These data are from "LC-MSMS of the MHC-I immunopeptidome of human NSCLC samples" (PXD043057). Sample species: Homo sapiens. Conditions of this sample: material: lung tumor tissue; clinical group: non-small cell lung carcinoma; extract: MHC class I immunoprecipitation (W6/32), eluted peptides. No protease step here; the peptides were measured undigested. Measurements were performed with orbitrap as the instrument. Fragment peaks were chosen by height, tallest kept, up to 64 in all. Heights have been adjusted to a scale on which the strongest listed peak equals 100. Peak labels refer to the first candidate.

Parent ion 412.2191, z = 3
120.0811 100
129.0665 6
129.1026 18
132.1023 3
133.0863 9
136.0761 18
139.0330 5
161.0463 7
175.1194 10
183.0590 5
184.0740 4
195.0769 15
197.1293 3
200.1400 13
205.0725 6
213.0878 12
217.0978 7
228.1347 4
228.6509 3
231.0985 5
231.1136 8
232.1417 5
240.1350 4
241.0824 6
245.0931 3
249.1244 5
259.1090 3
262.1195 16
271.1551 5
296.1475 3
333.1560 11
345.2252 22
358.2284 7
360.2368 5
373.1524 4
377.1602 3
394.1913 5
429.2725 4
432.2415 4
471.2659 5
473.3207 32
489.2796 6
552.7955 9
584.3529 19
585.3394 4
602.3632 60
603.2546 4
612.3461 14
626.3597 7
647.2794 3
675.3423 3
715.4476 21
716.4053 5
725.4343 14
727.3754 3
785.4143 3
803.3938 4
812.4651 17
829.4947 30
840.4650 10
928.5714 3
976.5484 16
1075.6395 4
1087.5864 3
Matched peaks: 132.1023: y1 +L | 345.2252: y3 +GR | 473.3207: y4 +K | 602.3632: y5 +E | 715.4476: y6 +I | 358.2284: y6^2 | 829.4947: y7 +N | 228.6509: y4-NH3^2 | 584.3529: y5-H2O | 585.3394: y5-NH3 | 812.4651: y7-NH3 | 1087.5864: y9-H2O | 241.0824: b2-H2O | 231.0985: a2 | 200.1400: NI-CO internal | 228.1347: NI internal | 262.1195: FN internal | 471.2659: EKGR internal | 120.0811: Imm-F
Top hit: EEFNIEKGRL
Posterior probability: 99%
Modifications: none
Calculated mass: 1233.6354 Da
Cleavages seen: 6 of 9
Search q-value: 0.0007
Precursor neutral mass: 1233.635 Da